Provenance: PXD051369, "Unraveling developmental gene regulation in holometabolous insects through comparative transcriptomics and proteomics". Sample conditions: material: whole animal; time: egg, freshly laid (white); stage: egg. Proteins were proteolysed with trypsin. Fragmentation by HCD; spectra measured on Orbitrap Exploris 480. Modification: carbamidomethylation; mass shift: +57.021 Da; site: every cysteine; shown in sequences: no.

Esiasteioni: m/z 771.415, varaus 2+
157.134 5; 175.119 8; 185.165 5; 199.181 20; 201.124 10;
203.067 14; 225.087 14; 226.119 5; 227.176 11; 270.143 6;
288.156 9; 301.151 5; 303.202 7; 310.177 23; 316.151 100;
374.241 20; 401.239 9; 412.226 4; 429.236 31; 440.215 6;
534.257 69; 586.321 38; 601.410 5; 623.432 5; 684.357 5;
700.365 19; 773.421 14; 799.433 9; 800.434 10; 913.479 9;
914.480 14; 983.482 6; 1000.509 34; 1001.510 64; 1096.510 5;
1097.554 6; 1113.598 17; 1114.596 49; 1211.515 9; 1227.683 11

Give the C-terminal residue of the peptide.
K (lysine).

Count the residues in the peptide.
The peptide is 15 residues long.

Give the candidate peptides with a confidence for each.
#1 SDIIISNVNPN[+0.9840]AGVK, 0.98

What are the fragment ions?
y3 (303.202) | y4 (374.241) | y6 (586.321) | y7 (700.365) | y8 (799.433) | y9 (913.479) | y10 (1000.509) | y11 (1113.598) | b2 (203.067) | b3 (316.151) | b4 (429.236) | y10-NH3 (983.482) | a3 (288.156) | a4 (401.239) | int II-CO (199.181) | int IS (201.124) | int II (227.176) | int SNV (301.151) | int PN[+0.9840]AGV (440.215)